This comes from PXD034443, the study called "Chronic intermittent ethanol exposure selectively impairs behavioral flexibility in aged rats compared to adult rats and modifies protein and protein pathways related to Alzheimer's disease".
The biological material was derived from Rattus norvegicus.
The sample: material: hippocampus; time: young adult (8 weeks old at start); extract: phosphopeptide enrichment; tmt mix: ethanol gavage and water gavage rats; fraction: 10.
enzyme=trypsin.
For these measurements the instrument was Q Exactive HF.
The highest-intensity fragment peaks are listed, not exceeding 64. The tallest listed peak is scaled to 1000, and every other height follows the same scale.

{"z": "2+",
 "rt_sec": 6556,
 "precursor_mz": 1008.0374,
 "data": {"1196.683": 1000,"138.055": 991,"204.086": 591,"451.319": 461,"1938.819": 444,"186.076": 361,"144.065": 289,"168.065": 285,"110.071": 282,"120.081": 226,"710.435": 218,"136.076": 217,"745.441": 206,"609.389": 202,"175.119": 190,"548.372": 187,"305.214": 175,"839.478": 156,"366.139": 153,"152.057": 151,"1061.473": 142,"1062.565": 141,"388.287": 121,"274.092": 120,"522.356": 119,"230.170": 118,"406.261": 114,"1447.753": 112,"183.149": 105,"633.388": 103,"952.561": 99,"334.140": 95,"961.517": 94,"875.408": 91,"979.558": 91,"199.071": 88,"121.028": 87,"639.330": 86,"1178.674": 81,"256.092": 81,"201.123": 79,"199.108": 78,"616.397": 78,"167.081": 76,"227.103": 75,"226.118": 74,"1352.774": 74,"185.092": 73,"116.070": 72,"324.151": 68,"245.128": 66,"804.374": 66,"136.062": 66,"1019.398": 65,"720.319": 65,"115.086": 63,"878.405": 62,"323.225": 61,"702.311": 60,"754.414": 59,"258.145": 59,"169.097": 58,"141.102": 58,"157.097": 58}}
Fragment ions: immonium F (120.08), int. SLG (258.15), whole tag (305.21), int. FAD (334.14), y1 (451.32), y2 (522.36), y3 (609.39), b7-H2O (702.31), y4 (710.44), b7 (720.32), y5 (839.48), y6 (952.56), y8-H2O (1178.67), y8 (1196.68), y10 (1352.77)
Best candidate: EFADSLGVPFLETSAK[TMTpro] 0.99
Mods: a TMTpro tag on K16 | Formula: C86[13C]7H144N18[15N]2O29 | Error: +0.9 ppm | Backbone bonds with an ion: 9 of 15 | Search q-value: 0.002